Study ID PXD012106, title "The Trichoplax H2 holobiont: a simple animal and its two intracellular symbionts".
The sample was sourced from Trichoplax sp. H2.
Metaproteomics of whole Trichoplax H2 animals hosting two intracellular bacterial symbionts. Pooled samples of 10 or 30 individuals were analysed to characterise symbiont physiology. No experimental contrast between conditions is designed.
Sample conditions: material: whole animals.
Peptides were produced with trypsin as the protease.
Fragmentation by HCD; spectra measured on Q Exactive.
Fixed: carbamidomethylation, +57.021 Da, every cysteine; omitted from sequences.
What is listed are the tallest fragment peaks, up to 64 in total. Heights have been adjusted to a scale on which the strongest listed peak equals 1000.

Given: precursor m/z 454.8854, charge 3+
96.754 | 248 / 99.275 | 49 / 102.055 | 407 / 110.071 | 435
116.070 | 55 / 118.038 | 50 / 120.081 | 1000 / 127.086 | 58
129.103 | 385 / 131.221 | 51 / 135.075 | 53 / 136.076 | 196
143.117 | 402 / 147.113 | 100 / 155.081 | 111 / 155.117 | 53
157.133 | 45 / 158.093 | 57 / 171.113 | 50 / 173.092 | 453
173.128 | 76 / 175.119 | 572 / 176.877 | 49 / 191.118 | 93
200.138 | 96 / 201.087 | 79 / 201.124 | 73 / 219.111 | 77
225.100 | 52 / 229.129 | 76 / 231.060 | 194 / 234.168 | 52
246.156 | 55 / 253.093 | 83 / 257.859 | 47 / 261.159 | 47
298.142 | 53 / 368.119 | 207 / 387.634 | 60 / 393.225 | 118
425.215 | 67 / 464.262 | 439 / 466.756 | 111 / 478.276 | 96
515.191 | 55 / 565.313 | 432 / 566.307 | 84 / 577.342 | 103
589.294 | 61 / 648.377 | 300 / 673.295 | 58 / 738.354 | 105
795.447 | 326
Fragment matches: E immonium 102.06, H immonium 110.07, F immonium 120.08, y1-NH3 158.09, a2 173.09, y1 175.12, internal-FA-CO 191.12, b2 201.09, internal-FA 219.11, internal-DH-CO 225.10, y2-NH3 229.13, internal-DD 231.06, y2 246.16, internal-DH 253.09, internal-DDH 368.12, y3 393.23, y4 464.26, y8++ 466.76, internal-DDHF 515.19, y5 577.34, y6 648.38, y7 795.45
Suggested sequence: AEDDHFAIAFAR (confidence 0.99)
PTMs: none
Molecular formula: C61H87N17O19
Calculated monoisotopic mass: 1361.6364 Da
Backbone bonds with an ion: 9 of 11
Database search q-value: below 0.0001
Source protein: Proline iminopeptidase (TRIADDRAFT_37422, B3RT61)
Location: 223-234
Measured neutral mass: 1361.634 Da